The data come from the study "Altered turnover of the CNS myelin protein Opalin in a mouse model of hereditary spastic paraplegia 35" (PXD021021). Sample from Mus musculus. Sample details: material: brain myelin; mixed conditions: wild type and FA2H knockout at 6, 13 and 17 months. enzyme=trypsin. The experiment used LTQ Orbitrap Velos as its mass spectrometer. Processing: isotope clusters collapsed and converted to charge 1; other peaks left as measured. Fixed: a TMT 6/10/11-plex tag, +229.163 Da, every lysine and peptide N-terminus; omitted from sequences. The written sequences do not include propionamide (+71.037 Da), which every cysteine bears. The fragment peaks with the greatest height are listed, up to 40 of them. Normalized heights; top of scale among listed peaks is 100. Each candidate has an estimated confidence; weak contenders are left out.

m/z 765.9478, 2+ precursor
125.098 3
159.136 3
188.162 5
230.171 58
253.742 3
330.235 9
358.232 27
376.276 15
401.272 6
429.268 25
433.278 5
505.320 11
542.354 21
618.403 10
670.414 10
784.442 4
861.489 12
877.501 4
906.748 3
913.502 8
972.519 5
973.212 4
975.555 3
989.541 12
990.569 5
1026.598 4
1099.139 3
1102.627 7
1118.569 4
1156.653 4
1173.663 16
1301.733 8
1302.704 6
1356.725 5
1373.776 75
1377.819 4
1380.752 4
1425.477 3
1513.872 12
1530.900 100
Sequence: QALQNELEK
Probability correct: 0.99
Theoretical neutral mass: 1529.8819 Da
Precursor mass error: -0.6 ppm
Explained intensity: 69%
Bonds covered: 8 of 8
From protein: Microtubule cross-linking factor 3 (Mtcl3, Q6NZL0)
Residues: 482-490
What each peak is: 376.276 y1 | 505.320 y2 | 618.403 y3 | 861.489 y5 | 989.541 y6 | 1102.627 y7 | 1173.663 y8 | 358.232 b1 | 429.268 b2 | 542.354 b3 | 670.414 b4 | 784.442 b5 | 913.502 b6 | 1026.598 b7 | 972.519 y6-NH3 | 1156.653 y8-NH3 | 330.235 a1 | 401.272 a2 | 1530.900 prec | 230.171 cleaved tag